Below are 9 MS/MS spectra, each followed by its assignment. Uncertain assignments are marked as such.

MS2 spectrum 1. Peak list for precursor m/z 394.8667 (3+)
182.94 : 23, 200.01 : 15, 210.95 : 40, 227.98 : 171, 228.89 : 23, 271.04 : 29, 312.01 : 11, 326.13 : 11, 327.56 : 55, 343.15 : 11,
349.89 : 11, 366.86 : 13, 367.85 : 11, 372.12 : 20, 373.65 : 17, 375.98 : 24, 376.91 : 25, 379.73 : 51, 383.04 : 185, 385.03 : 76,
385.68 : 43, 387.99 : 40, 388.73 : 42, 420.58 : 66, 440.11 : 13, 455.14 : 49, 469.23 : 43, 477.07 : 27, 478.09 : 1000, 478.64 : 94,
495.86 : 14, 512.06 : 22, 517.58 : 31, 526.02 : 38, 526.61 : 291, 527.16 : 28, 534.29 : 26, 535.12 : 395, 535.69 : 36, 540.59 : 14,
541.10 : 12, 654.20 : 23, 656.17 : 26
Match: VQGRSEAGAGPGP
Confidence in the match: leaning
Fragment assignments: 455.14 y6+, 478.09 y11++, 227.98 b2+ +VQ

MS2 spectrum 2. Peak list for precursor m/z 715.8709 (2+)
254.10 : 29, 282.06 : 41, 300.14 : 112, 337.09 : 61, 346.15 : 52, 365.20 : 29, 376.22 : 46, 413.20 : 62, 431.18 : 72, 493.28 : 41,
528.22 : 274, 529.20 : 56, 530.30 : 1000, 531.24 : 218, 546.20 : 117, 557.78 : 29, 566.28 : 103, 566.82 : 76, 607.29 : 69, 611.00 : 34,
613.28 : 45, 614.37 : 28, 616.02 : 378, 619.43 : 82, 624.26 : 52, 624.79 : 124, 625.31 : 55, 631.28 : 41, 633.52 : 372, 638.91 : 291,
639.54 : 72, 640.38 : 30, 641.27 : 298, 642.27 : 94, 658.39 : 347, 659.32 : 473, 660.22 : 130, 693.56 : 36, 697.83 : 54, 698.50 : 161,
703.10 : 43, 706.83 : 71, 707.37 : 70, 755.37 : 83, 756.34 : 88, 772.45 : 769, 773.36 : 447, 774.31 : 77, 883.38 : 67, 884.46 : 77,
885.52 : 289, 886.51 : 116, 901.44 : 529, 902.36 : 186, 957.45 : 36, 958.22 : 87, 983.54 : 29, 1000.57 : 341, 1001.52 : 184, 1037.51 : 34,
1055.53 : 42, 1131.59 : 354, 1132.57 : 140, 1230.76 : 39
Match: EAVMDINKPGPLF
Confidence in the match: confident
Mass error: -0.2 ppm
Matched intensity: 77%
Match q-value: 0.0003
Protein: Vitamin K-dependent protein S (PROS1, P07225)
Species: Homo sapiens
Order not fixed by the main ion series: E1-A2, P9-G10, P11-L12
Fragment assignments: 376.22 y3+ +PLF, 530.30 y5+ +PG, 658.39 y6+ +K, 772.45 y7+ +N, 885.52 y8+ +I, 1000.57 y9+ +D, 1131.59 y10+ +M, 566.28 y10++, 1230.76 y11+ +V, 616.02 y11++, 300.14 b3+ +EAV, 431.18 b4+ +M, 546.20 b5+ +D, 659.32 b6+ +I, 901.44 b8+ +NK, 1055.53 b10+ +PG, 633.52 b12++ +PL, 983.54 y9-NH3+, 282.06 b3-H2O+, 413.20 b4-H2O+, 528.22 b5-H2O+, 641.27 b6-H2O+, 756.34 b7-NH3+, 883.38 b8-H2O+, 884.46 b8-NH3+, 1037.51 b10-H2O+, 631.28 a6+, 755.37 b7-H2O+ or y7-NH3+, 706.83 parent-H2O++, 531.24 y5+ 13C, 642.27 b6-H2O+ 13C, 660.22 b6+ 13C, 886.51 y8+ 13C, 902.36 b8+ 13C, 1001.52 y9+ 13C, 1132.57 y10+ 13C

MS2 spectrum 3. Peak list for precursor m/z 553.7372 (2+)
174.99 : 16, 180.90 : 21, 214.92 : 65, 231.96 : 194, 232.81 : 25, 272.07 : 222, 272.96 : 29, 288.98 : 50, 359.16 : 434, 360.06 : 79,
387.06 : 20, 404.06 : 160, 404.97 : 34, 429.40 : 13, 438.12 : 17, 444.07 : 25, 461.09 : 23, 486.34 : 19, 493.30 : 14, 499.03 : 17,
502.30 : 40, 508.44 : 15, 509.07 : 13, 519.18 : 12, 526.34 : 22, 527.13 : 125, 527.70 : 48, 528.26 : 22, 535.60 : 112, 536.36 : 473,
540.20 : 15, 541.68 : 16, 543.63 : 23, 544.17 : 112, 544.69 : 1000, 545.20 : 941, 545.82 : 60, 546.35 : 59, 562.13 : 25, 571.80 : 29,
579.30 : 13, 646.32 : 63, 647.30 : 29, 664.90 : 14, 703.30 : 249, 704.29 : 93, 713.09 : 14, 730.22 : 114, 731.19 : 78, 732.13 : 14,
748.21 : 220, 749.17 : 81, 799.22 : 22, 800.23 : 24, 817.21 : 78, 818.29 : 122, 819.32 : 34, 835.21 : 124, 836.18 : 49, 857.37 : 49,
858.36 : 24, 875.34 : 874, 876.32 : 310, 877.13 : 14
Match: CQGDGTWSPR
Confidence in the match: confident
Mass error: -1.1 ppm
Matched intensity: 69%
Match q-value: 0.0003
Protein: C4b-binding protein alpha chain (C4BPA, P04003)
Species: Homo sapiens
Order not fixed by the main ion series: P9-R10
Fragment assignments: 272.07 y2+ +PR, 359.16 y3+ +S, 646.32 y5+ +TW, 703.30 y6+ +G, 818.29 y7+ +D, 875.34 y8+ +G, 502.30 y9++ +Q, 231.96 b2+ +CQ, 288.98 b3+ +G, 404.06 b4+ +D, 461.09 b5+ +G, 562.13 b6+ +T, 748.21 b7+ +W, 835.21 b8+ +S, 527.13 y4-H2O+, 800.23 y7-H2O+, 857.37 y8-H2O+, 214.92 b2-NH3+, 444.07 b5-NH3+, 544.17 b6-H2O+, 730.22 b7-H2O+, 817.21 b8-H2O+, 544.69 parent-H2O++, 360.06 y3+ 13C, 404.97 b4+ 13C, 647.30 y5+ 13C, 704.29 y6+ 13C, 749.17 b7+ 13C, 819.32 y7+ 13C, 836.18 b8+ 13C, 876.32 y8+ 13C

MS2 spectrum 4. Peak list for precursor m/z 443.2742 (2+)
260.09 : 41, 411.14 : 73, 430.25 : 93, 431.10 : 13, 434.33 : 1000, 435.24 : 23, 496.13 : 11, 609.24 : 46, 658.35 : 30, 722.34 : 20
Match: QVDIGLIK
Confidence in the match: fairly confident
Mass error: +0.8 ppm
Matched intensity: 93%
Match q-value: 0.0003
Order not fixed by the main ion series: Q1-V2, D3-I4, G5-L6, I7-K8
Fragment assignments: 260.09 y2+ +IK, 430.25 y4+ +GL, 658.35 y6+ +DI, 496.13 b5-NH3+, 609.24 b6-NH3+, 722.34 b7-NH3+, 434.33 parent-H2O++, 431.10 y4+ 13C

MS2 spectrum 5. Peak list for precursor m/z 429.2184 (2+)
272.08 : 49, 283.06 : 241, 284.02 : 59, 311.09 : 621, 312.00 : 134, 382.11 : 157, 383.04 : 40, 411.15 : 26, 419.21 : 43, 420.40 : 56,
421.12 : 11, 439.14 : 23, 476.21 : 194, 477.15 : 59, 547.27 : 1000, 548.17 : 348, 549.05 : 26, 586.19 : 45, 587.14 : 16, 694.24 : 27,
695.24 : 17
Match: YFAGFPR
Confidence in the match: confident
Mass error: -1.1 ppm
Matched intensity: 93%
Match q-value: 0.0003
Protein: Vitamin K-dependent protein S (PROS1, P07225)
Species: Homo sapiens
Order not fixed by the main ion series: P6-R7
Fragment assignments: 272.08 y2+ +PR, 419.21 y3+ +F, 476.21 y4+ +G, 547.27 y5+ +A, 694.24 y6+ +F, 311.09 b2+ +YF, 382.11 b3+ +A, 439.14 b4+ +G, 586.19 b5+ +F, 421.12 b4-H2O+, 283.06 a2+, 411.15 a4+, 420.40 parent-H2O++, 383.04 b3+ 13C, 477.15 y4+ 13C, 548.17 y5+ 13C, 587.14 b5+ 13C

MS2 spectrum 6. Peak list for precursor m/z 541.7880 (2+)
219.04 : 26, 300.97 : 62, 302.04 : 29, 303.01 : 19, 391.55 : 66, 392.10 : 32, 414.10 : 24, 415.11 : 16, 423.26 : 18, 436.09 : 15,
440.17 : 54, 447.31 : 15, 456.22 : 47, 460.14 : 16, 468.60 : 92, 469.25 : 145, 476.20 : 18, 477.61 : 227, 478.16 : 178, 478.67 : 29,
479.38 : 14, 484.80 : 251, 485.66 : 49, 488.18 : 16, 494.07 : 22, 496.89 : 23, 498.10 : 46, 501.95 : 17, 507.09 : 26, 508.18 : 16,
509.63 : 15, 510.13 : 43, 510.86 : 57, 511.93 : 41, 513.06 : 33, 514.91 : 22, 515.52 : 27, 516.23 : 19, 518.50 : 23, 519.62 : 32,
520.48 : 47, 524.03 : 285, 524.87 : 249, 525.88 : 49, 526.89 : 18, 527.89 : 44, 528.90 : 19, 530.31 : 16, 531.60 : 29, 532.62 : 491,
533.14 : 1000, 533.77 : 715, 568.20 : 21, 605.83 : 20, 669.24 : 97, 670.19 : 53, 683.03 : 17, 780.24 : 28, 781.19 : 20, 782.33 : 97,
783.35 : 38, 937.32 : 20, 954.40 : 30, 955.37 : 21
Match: NGEITQHRK
Confidence in the match: confident
Mass error: -1.3 ppm
Matched intensity: 49%
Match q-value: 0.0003
Protein: C4b-binding protein alpha chain (C4BPA, P04003)
Species: Homo sapiens
Order not fixed by the main ion series: none
Fragment assignments: 440.17 y3+ +HRK, 568.20 y4+ +Q, 669.24 y5+ +T, 782.33 y6+ +I, 456.22 y7++ +E, 484.80 y8++ +G, 300.97 b3+ +NGE, 414.10 b4+ +I, 780.24 b7+ +TQH, 468.60 b8++ +R, 498.10 b5-NH3+, 533.14 parent-H2O++, 533.77 parent-NH3++, 670.19 y5+ 13C, 783.35 y6+ 13C

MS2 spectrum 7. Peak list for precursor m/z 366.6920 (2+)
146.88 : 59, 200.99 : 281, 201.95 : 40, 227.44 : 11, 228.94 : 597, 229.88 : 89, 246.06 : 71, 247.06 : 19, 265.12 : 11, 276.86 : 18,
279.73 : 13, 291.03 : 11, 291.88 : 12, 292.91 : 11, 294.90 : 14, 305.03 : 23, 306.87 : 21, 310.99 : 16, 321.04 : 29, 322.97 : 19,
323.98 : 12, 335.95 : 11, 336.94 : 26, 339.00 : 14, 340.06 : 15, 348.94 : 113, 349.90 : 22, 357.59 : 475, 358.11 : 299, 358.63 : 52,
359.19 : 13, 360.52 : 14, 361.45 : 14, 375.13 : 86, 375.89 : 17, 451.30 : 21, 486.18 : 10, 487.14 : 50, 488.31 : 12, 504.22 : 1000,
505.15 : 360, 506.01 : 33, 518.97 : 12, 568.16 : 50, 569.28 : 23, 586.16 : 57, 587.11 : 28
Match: unidentified

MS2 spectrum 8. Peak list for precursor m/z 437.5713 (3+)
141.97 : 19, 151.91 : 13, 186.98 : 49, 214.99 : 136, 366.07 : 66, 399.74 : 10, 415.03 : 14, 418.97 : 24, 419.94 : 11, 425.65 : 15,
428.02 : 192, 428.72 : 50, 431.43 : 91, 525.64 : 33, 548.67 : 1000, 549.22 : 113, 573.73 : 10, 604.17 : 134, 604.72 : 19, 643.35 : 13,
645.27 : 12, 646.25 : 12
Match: unknown

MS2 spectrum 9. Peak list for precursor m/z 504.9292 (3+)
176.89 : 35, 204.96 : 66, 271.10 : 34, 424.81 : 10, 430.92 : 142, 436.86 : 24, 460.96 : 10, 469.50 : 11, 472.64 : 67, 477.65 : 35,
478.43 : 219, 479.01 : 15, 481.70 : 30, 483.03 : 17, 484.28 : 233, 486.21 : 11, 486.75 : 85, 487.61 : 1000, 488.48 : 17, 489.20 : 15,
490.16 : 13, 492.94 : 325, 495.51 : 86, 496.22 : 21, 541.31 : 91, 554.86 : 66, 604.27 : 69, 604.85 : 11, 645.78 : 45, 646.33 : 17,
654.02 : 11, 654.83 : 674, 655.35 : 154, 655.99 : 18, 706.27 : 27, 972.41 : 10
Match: TCTVTHTDLPSPLK
Confidence in the match: fairly confident
Mass error: +0.3 ppm
Matched intensity: 36%
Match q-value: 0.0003
Order not fixed by the main ion series: T5-L9, P10-K14
Fragment assignments: 541.31 y5+, 271.10 y5++, 554.86 y10++, 604.27 y11++ +V, 654.83 y12++ +T, 706.27 y13++ +C, 204.96 b2+ +TC, 972.41 b9+, 486.75 b9++, 495.51 y9-H2O++, 645.78 y12-H2O++, 477.65 b9-H2O++, 176.89 a2+

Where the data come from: The sample comes from Homo sapiens. Peptides were generated by digestion with trypsin. Instrument for these spectra: LTQ Orbitrap Velos. Expect fragment mass errors of up to 0.5 m/z.